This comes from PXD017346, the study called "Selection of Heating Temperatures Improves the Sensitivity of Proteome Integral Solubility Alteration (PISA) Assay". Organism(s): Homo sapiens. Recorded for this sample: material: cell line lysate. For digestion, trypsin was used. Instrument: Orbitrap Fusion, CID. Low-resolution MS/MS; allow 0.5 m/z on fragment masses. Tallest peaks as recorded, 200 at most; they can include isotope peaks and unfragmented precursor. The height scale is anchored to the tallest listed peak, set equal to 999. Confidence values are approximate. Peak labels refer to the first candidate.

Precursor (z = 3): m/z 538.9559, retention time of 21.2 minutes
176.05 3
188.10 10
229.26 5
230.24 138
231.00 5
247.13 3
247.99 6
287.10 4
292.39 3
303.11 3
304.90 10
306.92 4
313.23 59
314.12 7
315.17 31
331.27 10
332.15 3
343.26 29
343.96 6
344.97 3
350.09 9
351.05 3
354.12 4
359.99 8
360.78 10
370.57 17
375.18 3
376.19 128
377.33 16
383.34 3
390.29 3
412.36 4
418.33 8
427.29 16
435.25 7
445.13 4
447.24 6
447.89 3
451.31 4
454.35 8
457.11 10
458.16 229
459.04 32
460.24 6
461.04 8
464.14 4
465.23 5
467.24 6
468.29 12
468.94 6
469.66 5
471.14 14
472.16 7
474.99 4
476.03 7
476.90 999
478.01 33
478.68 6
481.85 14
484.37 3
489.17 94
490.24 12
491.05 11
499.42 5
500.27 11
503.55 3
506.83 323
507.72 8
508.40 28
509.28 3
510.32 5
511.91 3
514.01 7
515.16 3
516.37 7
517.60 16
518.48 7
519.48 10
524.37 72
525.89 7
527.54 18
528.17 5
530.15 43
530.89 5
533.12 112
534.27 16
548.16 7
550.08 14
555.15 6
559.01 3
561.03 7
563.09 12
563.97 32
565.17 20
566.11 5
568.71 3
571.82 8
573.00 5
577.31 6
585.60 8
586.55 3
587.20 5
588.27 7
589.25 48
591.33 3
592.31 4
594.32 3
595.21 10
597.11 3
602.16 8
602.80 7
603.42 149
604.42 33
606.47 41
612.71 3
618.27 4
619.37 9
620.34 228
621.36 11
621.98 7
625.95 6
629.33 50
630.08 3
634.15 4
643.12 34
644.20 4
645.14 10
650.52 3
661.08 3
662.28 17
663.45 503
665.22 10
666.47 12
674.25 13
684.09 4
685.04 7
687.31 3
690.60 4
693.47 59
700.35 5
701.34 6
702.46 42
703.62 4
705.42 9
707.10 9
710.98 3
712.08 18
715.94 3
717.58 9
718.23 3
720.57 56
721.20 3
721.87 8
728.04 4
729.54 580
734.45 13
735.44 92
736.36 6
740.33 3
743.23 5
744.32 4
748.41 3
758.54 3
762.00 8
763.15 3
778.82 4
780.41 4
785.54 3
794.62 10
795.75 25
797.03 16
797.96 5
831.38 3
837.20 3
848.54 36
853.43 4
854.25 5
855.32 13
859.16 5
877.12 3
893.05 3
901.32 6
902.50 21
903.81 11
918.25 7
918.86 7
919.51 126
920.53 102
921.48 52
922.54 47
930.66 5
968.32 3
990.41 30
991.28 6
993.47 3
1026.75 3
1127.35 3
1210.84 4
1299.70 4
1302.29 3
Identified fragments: y1 at 376.19, y1 isotope at 377.33, y6++ at 476.90, y2 at 489.17, y2 isotope at 490.24, b7++ at 506.83, b3-H2O at 530.15, precursor-H2O+++ at 533.12, b8++ at 563.97, y3 at 603.42, y3 isotope at 604.42, b9++ at 620.34, y9++ at 643.12, b4 at 663.45
Peptide call: [TMT6plex]-TC[Carbamidomethyl]GDVLDNLK[TMT6plex] with a sodium ion in place of a proton (+21.982 Da); the site is not settled [90%]
Protein's organism: Homo sapiens
Neutral mass: 1613.846 Da